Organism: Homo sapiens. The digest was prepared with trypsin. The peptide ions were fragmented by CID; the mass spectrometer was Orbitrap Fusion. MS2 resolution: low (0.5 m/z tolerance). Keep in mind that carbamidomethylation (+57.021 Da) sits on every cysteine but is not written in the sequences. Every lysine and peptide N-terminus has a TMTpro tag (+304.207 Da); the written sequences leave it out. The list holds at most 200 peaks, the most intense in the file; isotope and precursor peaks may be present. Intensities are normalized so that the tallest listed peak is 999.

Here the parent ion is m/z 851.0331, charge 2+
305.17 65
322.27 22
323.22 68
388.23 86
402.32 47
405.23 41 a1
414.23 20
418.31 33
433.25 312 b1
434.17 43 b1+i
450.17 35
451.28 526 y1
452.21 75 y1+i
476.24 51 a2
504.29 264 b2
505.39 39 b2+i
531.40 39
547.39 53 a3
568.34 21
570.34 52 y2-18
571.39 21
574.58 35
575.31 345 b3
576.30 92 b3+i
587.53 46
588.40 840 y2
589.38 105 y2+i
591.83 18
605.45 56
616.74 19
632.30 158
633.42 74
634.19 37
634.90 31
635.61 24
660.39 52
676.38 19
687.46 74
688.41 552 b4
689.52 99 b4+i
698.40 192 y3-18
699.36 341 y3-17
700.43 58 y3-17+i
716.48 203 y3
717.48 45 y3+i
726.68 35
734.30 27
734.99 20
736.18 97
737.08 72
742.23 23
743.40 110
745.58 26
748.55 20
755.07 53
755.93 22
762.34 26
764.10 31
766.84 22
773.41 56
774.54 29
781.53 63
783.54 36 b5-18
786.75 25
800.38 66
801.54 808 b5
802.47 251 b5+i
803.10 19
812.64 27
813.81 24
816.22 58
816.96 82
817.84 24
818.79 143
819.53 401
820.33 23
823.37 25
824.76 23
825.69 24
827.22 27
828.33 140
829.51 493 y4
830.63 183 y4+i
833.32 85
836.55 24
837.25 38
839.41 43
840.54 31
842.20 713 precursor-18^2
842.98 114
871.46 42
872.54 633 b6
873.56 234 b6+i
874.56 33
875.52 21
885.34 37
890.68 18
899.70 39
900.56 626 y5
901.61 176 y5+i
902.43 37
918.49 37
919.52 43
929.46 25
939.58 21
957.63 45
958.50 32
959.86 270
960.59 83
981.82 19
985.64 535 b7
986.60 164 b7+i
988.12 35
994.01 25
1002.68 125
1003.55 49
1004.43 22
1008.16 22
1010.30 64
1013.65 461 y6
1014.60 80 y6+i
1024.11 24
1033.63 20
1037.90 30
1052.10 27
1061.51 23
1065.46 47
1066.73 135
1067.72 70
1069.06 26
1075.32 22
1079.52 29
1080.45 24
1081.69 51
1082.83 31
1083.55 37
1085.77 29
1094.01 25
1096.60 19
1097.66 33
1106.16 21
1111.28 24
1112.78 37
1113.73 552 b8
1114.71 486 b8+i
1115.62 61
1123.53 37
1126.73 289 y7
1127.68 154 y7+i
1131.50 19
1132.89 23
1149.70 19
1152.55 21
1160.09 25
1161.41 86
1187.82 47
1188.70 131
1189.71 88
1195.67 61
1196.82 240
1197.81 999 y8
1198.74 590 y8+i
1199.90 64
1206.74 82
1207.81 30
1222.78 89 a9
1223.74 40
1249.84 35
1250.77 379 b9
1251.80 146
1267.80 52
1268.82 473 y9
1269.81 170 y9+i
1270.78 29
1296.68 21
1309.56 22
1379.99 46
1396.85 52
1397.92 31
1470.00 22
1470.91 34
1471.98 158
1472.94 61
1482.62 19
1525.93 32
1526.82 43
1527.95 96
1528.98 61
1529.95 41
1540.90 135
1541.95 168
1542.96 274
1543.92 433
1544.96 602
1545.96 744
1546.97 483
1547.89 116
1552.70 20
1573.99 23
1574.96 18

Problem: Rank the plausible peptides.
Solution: {"QAALLALQHK": "confident, 99%"}

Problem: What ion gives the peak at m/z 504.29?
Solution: The peak at m/z 504.29 is the ion b2, which here means the first 2 residues (QA), charge 1+.

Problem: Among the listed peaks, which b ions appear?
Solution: b1, b2, b3, b4, b5, b6, b7, b8 and b9.

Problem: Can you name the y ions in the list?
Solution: y1, y2, y3, y4, y5, y6, y7, y8 and y9.

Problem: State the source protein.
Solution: Pericentriolar material 1 protein (PCM1, Q15154), residues 300 to 309.